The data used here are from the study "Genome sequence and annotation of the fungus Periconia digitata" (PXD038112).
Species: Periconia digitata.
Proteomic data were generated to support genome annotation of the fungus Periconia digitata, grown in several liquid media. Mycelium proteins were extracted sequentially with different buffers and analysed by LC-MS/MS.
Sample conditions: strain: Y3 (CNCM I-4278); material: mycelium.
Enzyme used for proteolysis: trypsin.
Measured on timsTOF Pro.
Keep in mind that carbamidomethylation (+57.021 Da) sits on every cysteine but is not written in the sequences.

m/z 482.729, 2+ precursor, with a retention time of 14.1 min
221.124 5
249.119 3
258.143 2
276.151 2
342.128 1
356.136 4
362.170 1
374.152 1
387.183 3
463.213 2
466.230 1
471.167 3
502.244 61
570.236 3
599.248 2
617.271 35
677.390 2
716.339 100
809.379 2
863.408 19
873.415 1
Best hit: TFVDPEEK
Posterior probability: 99%
Alternatives: n/a
PTMs: none
Elemental formula: C43H65N9O16
Calculated mass: 963.4549 Da
Intensity explained: 93%
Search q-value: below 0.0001
Observed mass: 963.443 Da
Order not fixed by the main ion series: P5-E6, E7-K8
Assigned peaks: a2 221.124, b2 249.119, y2-H2O 258.143, y2 276.151, internal-DPE 342.128, y3-H2O 387.183, b4 463.213, internal-DPEE 471.167, y4 502.244, y5 617.271, y6 716.339, y7 863.408